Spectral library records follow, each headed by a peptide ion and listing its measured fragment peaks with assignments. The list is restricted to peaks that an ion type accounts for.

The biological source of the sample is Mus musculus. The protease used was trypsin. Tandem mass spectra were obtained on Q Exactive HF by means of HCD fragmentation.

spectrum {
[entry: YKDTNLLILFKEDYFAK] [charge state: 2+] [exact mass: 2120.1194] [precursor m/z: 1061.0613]
m/z: 120.081 i: 17 label: imm(F)
m/z: 129.102 i: 100 label: y1-H2O
m/z: 136.075 i: 29 label: imm(Y)
m/z: 147.113 i: 21 label: y1
m/z: 218.149 i: 24 label: y2
m/z: 228.133 i: 11 label: int. NL
m/z: 292.165 i: 20 label: b2
m/z: 329.181 i: 20 label: int. TNL
m/z: 331.122 i: 18 label: int. DTN
m/z: 365.217 i: 20 label: y3
m/z: 407.187 i: 18 label: b3
m/z: 444.207 i: 23 label: int. DTNL
m/z: 528.280 i: 27 label: y4
m/z: 643.301 i: 16 label: y5
m/z: 707.368 i: 12 label: a6
m/z: 718.342 i: 13 label: b6-NH3
m/z: 735.362 i: 20 label: b6
m/z: 754.339 i: 12 label: y6-H2O
m/z: 772.346 i: 16 label: y6
m/z: 831.423 i: 14 label: b7-NH3
m/z: 848.452 i: 27 label: b7
m/z: 900.449 i: 24 label: y7
m/z: 961.529 i: 19 label: b8
m/z: 1047.510 i: 35 label: y8
m/z: 1160.595 i: 49 label: y9
m/z: 1273.676 i: 40 label: y10
m/z: 1386.766 i: 30 label: y11
m/z: 1499.831 i: 13 label: y12
}
Match confidence: 0.99